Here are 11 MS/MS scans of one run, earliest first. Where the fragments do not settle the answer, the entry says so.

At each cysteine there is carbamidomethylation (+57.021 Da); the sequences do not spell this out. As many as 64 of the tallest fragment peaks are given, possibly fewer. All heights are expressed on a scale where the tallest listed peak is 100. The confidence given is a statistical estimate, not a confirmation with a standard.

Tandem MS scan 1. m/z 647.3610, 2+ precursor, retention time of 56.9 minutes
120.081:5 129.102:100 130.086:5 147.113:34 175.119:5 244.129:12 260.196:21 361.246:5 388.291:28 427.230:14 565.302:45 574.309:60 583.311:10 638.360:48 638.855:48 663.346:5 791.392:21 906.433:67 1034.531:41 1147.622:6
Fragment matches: 147.113 is y1 +K; 260.196 is y2 +L; 388.291 is y3 +K; 663.346 is b5; 906.433 is b7 +QD; 1034.531 is b8 +K; 1147.622 is b9 +L; 574.309 is b9^2; 129.102 is y1-H2O; 130.086 is y1-NH3; 565.302 is b9-H2O^2; 638.360 is precursor-H2O^2; 638.855 is precursor-NH3^2; 244.129 is int(DK)
Sequence: TREYLQDKLK (confidence 0.99)
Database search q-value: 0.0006

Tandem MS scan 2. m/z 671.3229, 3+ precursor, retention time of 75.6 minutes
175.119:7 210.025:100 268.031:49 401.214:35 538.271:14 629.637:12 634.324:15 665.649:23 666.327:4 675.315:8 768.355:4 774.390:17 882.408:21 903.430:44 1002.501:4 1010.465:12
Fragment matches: 175.119 is y1 +R; 401.214 is y3 +PE; 538.271 is y4 +H; 768.355 is y6 +TE; 882.408 is y7 +N; 1010.465 is y8 +Q; 675.315 is b6; 774.390 is b7 +V; 903.430 is b8 +E; 1002.501 is b9 +V; 665.649 is precursor-NH3^3
Sequence: RGWSTSVEVQNTEHPER (confidence 0.99)
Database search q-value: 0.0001

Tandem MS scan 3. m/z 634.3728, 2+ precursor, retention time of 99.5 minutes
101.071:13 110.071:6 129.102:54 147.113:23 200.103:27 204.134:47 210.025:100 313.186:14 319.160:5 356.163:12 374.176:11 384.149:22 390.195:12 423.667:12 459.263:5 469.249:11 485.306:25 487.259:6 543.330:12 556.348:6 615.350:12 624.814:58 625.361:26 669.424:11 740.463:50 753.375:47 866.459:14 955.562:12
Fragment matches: 147.113 is y1 +K; 485.306 is y5; 556.348 is y6 +A; 669.424 is y7 +L; 955.562 is y10 +SAQ; 200.103 is b2 +QA; 313.186 is b3 +L; 129.102 is y1-H2O; 101.071 is a1; 625.361 is precursor-H2O^2
Sequence: QALSAQLAPVAAK (confidence 0.98)
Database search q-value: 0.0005

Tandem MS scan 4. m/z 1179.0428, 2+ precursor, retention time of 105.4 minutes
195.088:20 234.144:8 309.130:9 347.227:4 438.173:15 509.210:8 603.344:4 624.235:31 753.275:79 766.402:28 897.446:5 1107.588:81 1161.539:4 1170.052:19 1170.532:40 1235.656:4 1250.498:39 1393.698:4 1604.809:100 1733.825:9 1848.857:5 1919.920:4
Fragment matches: 234.144 is y2 +SK; 347.227 is y3 +I; 603.344 is y5 +QQ; 766.402 is y6 +Y; 897.446 is y7 +M; 1107.588 is y9 +PL; 1235.656 is y10 +Q; 1393.698 is y12 +GT; 1604.809 is y14 +PN; 1733.825 is y15 +E; 1848.857 is y16 +D; 1919.920 is y17 +A; 195.088 is b2 +GH; 309.130 is b3 +N; 438.173 is b4 +E; 509.210 is b5 +A; 624.235 is b6 +D; 753.275 is b7 +E; 1250.498 is b12; 1170.052 is precursor-H2O^2; 1170.532 is precursor-NH3^2
Sequence: GHNEADEPNGTQPLMYQQISK (confidence 0.99)
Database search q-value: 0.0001

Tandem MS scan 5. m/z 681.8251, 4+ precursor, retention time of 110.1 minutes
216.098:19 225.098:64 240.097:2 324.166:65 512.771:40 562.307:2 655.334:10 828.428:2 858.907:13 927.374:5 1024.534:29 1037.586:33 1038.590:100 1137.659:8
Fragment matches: 828.428 is y7; 1024.534 is y9 +PV; 512.771 is y9^2; 562.307 is y10^2 +V; 655.334 is y12^2 +GE; 240.097 is b2-H2O
Sequence: EQTWRDEVNEQGEVPVMEHAGKR (confidence 0.60)

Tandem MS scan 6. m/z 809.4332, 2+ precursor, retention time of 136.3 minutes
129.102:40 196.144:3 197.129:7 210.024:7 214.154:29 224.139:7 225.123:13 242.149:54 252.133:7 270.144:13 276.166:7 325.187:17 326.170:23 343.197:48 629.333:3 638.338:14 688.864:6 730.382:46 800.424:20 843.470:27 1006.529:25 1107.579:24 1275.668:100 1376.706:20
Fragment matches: 730.382 is y8; 843.470 is y9 +I; 1006.529 is y10 +Y; 1107.579 is y11 +T; 1275.668 is y13 +PA; 638.338 is y13^2; 1376.706 is y14 +T; 688.864 is y14^2; 242.149 is b2 +QL; 343.197 is b3 +T; 129.102 is y1-H2O; 629.333 is y13-H2O^2; 224.139 is b2-H2O; 225.123 is b2-NH3; 325.187 is b3-H2O; 326.170 is b3-NH3; 214.154 is a2; 800.424 is precursor-H2O^2; 252.133 is int(TPA-H2O); 270.144 is int(TPA)
Sequence: QLTPATYIGNAAAQAK (confidence 0.90)
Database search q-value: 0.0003

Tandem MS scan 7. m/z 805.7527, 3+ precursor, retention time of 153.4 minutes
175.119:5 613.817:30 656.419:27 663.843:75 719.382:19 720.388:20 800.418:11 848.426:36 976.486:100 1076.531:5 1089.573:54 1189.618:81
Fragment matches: 175.119 is y1 +R; 719.382 is y6; 848.426 is y7 +E; 976.486 is y8 +Q; 1089.573 is y9 +I; 613.817 is y10^2 +H; 1076.531 is b9; 1189.618 is b10 +I; 663.843 is b11^2 +H; 720.388 is b12^2 +I
Sequence: VVQEDRFTTIHIQELTCVAR (confidence 0.90)
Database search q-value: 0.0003

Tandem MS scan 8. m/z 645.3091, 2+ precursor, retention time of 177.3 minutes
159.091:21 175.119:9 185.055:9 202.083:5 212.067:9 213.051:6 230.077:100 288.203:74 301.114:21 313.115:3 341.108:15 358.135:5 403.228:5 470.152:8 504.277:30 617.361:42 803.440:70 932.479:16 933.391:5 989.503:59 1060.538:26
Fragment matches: 175.119 is y1 +R; 288.203 is y2 +L; 403.228 is y3 +D; 504.277 is y4 +T; 617.361 is y5 +L; 803.440 is y6 +W; 932.479 is y7 +E; 989.503 is y8 +G; 1060.538 is y9 +A; 230.077 is b2 +DN; 301.114 is b3 +A; 358.135 is b4 +G; 212.067 is b2-H2O; 213.051 is b2-NH3; 341.108 is b4-NH3; 470.152 is b5-NH3; 202.083 is a2; 159.091 is Imm-W
Sequence: DNAGEWLTDLR (confidence 0.99)
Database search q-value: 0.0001

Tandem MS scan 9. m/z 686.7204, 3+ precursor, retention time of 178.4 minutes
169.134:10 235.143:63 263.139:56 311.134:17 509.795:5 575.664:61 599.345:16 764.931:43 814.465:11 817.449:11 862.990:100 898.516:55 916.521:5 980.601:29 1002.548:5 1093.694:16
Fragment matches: 764.931 is y13^2; 814.465 is y14^2 +V; 862.990 is y15^2 +P; 575.664 is y15^3; 898.516 is y16^2 +A; 599.345 is y16^3; 263.139 is b2 +VY; 235.143 is a2
Sequence: VYAPVGTHETLLAYLVRR (confidence 0.60)

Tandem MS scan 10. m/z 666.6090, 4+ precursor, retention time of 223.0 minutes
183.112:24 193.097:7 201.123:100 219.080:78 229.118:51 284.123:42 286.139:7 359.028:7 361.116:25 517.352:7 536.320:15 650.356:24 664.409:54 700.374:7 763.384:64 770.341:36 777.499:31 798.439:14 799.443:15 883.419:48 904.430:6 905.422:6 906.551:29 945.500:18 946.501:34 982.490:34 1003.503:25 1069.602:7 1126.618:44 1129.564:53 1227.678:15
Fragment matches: 517.352 is y4; 664.409 is y5 +F; 777.499 is y6 +I; 906.551 is y7 +E; 1069.602 is y8 +Y; 1126.618 is y9 +G; 1227.678 is y10 +T; 700.374 is y12^2 +TA; 799.443 is y14^2 +VV; 650.356 is y17^3 +HTL; 201.123 is b2 +LS; 183.112 is b2-H2O
Sequence: LSAQWEHTLVVTATGYEIFTLRK (confidence 0.99)
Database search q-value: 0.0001

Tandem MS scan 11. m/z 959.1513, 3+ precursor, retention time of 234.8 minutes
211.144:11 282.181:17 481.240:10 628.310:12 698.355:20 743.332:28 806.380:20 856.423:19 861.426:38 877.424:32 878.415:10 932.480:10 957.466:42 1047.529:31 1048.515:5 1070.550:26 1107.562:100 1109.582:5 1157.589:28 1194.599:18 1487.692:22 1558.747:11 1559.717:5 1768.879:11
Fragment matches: 481.240 is y4; 628.310 is y5 +F; 743.332 is y6 +D; 856.423 is y7 +L; 957.466 is y8 +T; 1070.550 is y9 +L; 1157.589 is y10 +S; 1487.692 is y13 +SDQ; 1558.747 is y14 +A; 1768.879 is y16 +PI; 698.355 is b6; 861.426 is b7 +Y; 1107.562 is b9 +VF; 1194.599 is y21-NH3^2; 211.144 is int(PI); 282.181 is int(PIA)
Sequence: HYLGLNYVFPIASDQSLTLDFNGYK (confidence 0.99)
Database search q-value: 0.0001

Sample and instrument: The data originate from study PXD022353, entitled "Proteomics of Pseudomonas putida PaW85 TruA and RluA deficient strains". Organism of origin: Pseudomonas putida KT2440. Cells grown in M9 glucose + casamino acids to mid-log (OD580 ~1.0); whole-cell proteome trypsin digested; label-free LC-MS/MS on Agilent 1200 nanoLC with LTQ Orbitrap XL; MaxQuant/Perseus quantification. Sample conditions: strain: PaW85 (KT2440 isogenic); material: whole cells; genotype: truA deletion; medium: M9 glucose + casamino acids; time: mid-log phase. Protease for the digest: trypsin. Source instrument: LTQ Orbitrap XL.